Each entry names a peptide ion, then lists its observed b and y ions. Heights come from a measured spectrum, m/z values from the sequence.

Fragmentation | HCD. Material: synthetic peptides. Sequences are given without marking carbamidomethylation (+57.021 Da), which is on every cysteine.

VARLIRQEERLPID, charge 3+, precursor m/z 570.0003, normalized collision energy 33
134.045 409 y1
171.113 227 b2
247.129 91 y2
327.214 182 b3
344.182 545 y3
355.245 999 b6^2+
419.275 136 b7^2+
440.298 91 b4
457.266 136 y4
483.796 863 b8^2+
548.317 454 b9^2+
553.382 136 b5
578.309 182 y9^2+
613.367 273 y5
626.368 409 b10^2+
634.852 318 y10^2+
682.910 136 b11^2+
691.394 818 y11^2+
742.409 500 y6
871.452 91 y7
999.511 273 y8

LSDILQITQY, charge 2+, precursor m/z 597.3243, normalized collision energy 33
182.081 919 y1
201.123 460 b2
310.140 430 y2
316.150 999 b3
411.187 360 y3
429.234 739 b4
542.318 320 b5
670.377 559 b6
783.461 130 b7

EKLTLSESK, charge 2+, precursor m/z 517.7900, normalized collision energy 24
147.113 74 y1
234.145 510 y2
258.145 149 b2
363.187 53 y3
371.229 330 b3
450.219 361 y4
453.269 383 y8^2+
472.277 53 b4
563.304 319 y5
585.361 32 b5
664.351 691 y6
777.435 999 y7
801.435 85 b7
888.467 32 b8

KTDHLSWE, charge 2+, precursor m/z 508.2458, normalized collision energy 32
148.060 719 y1
298.164 50 b5^2+
334.140 619 y2
341.680 240 b6^2+
345.177 70 b3
421.172 90 y3
434.719 300 b7^2+
482.236 470 b4
595.320 589 b5
671.315 90 y5
682.352 999 b6
868.431 270 b7
887.389 210 y7

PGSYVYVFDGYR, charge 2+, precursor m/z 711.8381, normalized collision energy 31
155.081 200 b2
175.119 270 y1
242.114 250 b3
395.204 410 y3
405.177 220 b4
504.245 160 b5
510.231 60 y4
657.299 210 y5
667.309 50 b6
756.367 270 y6
919.431 999 y7
1018.499 400 y8
1181.563 200 y9
1268.595 130 y10
1325.616 340 y11

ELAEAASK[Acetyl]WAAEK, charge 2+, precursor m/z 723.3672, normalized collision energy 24
147.113 150 y1
243.134 330 b2
276.155 150 y2
314.171 220 b3
347.193 270 y3
418.230 260 y4
443.214 120 b4
466.745 30 y8^2+
502.264 80 y9^2+
514.251 140 b5
566.785 70 y10^2+
585.288 90 b6
602.304 220 y11^2+
604.309 330 y5
774.414 260 y6
861.446 839 y7
932.484 999 y8
1003.521 979 y9
1028.505 40 b9
1099.542 70 b10
1132.563 500 y10
1170.579 30 b11
1203.600 549 y11
1299.622 30 b12

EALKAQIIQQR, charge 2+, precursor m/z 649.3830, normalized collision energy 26
175.119 83 y1
201.087 305 b2
303.178 111 y2
314.171 166 b3
431.236 250 y3
442.266 111 b4
492.801 666 y8^2+
513.303 222 b5
544.320 333 y4
549.343 472 y9^2+
584.862 222 y10^2+
641.362 305 b6
657.404 305 y5
754.446 83 b7
785.463 500 y6
856.500 999 y7
867.530 55 b8
984.595 166 y8
1097.679 28 y9